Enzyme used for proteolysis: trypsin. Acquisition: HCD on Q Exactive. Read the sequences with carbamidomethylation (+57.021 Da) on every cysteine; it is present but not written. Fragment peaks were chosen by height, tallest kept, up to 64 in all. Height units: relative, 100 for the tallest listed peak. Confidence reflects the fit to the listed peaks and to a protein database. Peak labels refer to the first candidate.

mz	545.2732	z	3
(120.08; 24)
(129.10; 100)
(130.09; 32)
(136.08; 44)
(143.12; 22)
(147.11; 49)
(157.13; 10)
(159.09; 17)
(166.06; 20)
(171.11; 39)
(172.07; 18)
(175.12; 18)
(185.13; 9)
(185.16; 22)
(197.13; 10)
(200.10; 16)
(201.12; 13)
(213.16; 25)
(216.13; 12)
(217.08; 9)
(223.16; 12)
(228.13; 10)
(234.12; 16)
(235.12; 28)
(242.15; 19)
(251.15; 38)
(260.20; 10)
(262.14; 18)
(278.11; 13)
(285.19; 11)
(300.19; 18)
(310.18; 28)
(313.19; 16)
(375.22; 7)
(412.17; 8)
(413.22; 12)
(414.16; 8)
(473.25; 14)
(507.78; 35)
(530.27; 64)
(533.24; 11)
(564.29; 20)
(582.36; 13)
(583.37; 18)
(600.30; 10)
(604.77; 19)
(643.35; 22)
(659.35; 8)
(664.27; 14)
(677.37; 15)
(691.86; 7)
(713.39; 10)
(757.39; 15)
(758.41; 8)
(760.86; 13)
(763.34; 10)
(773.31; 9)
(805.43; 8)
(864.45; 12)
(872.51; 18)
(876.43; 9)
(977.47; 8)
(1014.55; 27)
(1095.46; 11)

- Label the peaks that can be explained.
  [(147.11, "y1+ +K"), (310.18, "y2+ +Y"), (773.31, "y6+"), (1095.46, "y9+ +ANH"), (604.77, "y10++ +L"), (760.86, "y14++"), (171.11, "b2+ +LG"), (242.15, "b3+ +A"), (313.19, "b4+ +A"), (129.10, "y1-H2O+"), (130.09, "y1-NH3+"), (143.12, "a2+"), (285.19, "a4+"), (200.10, "internal-GAA"), (136.08, "immonium Y")]

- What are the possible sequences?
  LGAAILANHTSCDYK
ID confidence: 99%